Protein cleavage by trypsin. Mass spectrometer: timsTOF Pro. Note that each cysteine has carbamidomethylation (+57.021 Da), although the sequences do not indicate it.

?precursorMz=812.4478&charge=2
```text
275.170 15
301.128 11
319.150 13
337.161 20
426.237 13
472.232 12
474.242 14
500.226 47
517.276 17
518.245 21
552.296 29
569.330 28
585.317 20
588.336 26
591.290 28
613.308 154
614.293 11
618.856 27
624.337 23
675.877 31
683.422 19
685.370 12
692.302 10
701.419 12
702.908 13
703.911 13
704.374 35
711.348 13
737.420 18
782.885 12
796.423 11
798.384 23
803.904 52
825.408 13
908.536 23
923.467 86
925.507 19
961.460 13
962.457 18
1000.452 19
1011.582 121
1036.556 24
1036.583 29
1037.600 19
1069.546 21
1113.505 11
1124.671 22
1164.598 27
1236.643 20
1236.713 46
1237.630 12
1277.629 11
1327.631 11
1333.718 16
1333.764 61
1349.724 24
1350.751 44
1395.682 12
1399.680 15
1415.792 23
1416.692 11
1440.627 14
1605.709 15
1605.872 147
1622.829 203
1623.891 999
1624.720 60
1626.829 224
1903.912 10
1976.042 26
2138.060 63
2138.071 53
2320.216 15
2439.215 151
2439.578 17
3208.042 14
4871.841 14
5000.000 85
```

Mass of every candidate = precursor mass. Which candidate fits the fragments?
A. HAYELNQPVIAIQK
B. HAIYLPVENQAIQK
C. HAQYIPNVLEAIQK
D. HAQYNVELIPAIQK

C (HAQYIPNVLEAIQK).

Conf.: very strong, 99%
Interpreted peaks:
- 275.170: y2
- 319.150: b3-H2O
- 337.161: b3
- 472.232: a4
- 500.226: b4
- 585.317: a5
- 588.336: y5
- 613.308: b5
- 701.419: y6
- 923.467: b8
- 1011.582: y9
- 1036.556: b9
- 1124.671: y10
- 1236.643: b11
- 1349.724: b12
- 1415.792: y12
- 1623.891: precursor